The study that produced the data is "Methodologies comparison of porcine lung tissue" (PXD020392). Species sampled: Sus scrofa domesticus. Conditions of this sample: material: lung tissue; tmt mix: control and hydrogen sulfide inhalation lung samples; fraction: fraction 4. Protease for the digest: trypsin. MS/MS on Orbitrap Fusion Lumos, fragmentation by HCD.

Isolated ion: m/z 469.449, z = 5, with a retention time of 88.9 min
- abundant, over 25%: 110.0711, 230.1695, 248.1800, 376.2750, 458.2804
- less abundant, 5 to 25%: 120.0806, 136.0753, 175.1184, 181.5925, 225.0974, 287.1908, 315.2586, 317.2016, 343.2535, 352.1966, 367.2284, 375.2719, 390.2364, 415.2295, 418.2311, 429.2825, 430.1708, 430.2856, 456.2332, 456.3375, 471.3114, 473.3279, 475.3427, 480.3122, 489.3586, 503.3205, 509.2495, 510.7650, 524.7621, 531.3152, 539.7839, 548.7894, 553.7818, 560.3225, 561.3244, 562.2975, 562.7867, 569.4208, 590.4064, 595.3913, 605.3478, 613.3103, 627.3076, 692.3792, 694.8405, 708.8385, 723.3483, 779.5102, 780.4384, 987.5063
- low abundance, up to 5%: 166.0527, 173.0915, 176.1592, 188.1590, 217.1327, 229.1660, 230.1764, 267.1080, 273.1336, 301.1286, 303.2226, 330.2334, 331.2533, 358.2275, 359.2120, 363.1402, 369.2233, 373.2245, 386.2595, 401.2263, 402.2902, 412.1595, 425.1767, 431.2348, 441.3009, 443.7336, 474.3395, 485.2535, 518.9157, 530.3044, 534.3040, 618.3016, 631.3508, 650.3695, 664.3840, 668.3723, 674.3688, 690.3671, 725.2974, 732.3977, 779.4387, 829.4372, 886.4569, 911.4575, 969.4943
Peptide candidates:
1. [TMT6plex]-LN[Deamidated]FSHGTHEYHAETIK[TMT6plex], probability 0.99
PTMs: a TMT 6/10/11-plex tag on the N-terminus, deamidation on N2 and a TMT 6/10/11-plex tag on K16 | Formula: C100[13C]8H161N25[15N]2O31 | Cleavages seen: 13 of 15 | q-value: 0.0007 | Protein match: Pyruvate kinase (PKM, A0A0B8S031) | Protein's organism: Sus scrofa | Neutral mass: 2342.209 Da | Order not fixed by the main ion series: H11-E13
Ion assignments:
110.07 → imm. H
120.08 → imm. F
136.08 → imm. Y
225.10 → internal-SH
230.17 → intact tag
267.11 → internal-HE
273.13 → internal-YH-CO
287.19 → y3-NH3++
301.13 → internal-YH
315.26 → a1
343.25 → b1
376.28 → y1
412.16 → internal-HEY-H2O
425.18 → internal-GTHE
430.17 → internal-HEY
430.29 → a2
443.73 → b6++
458.28 → b2
485.25 → b7-H2O++
489.36 → y2
553.78 → b8-H2O++
562.79 → b8++
590.41 → y3
605.35 → b3
618.30 → b9-H2O++
627.31 → b9++
664.38 → a4
674.37 → b4-H2O
692.38 → b4
708.84 → b10++
829.44 → b5
886.46 → b6
969.49 → b7-H2O
987.51 → b7